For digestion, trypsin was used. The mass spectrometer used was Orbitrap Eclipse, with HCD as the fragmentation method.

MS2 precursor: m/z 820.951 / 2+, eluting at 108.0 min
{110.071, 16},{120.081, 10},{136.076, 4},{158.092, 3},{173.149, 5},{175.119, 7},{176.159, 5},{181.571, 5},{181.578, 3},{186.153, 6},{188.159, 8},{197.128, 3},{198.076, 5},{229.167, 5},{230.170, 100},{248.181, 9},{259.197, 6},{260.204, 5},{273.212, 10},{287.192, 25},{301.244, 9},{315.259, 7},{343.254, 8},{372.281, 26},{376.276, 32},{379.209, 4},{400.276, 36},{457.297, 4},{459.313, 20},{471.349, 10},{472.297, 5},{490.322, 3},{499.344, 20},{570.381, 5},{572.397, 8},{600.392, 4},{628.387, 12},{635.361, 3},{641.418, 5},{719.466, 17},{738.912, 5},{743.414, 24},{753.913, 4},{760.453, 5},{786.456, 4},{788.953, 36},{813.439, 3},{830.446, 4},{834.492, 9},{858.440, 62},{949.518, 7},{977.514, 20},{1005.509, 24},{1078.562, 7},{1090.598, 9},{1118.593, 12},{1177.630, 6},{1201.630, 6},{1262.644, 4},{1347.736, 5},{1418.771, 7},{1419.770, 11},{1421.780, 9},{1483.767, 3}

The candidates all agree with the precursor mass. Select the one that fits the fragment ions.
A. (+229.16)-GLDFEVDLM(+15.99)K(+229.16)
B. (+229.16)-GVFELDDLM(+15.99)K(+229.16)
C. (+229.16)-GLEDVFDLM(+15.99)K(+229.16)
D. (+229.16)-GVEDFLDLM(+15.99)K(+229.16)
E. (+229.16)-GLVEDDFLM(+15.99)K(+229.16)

E

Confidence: 0.99
Assigned peaks: y1 (376.276) | b1 (287.192) | b2 (400.276) | b3 (499.344) | b4 (628.387) | b5 (743.414) | b6 (858.440) | b7 (1005.509) | b8 (1118.593) | y2-CH4SO (459.313) | y3-CH4SO (572.397) | y4-CH4SO (719.466) | y5-CH4SO (834.492) | y6-CH4SO (949.518) | y7-CH4SO (1078.562) | y8-CH4SO (1177.630) | b9-CH4SO (1201.630) | a1 (259.197) | a2 (372.281) | a3 (471.349) | a4 (600.392) | a6 (830.446) | a7 (977.514) | a8 (1090.598) | p-CH4SO++ (788.953) | imm F (120.081) | intact tag (230.170)